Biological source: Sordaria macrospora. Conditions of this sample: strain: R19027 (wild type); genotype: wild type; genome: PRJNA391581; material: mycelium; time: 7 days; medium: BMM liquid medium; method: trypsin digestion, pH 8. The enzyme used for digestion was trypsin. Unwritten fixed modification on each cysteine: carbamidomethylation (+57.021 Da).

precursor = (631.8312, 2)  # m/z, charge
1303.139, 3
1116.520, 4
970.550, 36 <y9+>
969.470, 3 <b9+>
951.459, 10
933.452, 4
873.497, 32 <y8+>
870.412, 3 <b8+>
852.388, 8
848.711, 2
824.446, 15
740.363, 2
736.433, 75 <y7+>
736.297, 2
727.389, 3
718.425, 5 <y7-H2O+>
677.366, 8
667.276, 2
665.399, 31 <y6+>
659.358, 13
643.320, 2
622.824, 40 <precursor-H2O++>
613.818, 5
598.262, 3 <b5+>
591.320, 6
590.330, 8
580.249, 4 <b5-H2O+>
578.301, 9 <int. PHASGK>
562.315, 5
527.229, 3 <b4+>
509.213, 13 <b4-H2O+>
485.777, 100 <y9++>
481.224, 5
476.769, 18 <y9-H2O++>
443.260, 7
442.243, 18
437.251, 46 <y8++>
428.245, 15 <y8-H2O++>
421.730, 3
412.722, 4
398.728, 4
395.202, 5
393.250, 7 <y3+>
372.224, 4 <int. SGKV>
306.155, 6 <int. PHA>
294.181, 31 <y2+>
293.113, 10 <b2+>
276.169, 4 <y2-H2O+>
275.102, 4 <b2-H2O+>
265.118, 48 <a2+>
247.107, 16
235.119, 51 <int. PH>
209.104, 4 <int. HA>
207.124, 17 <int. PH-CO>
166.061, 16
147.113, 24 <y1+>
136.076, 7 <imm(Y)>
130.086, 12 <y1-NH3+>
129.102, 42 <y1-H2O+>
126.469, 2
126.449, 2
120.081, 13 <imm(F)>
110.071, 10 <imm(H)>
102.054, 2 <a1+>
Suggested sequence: EYPHASGKVFK
Probability: 99%
Could also be: none found
Modified residues: none; Chemical formula: C59H87N15O16; Theoretical neutral mass: 1261.6455 Da; Backbone bonds with an ion: 7 of 10; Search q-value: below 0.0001; Protein: Uncharacterized protein (SMACR_02671, A0A8S9A356); Residues: 393-403; Observed mass: 1261.648 Da; Order taken from the database: E1-Y2, S6-K8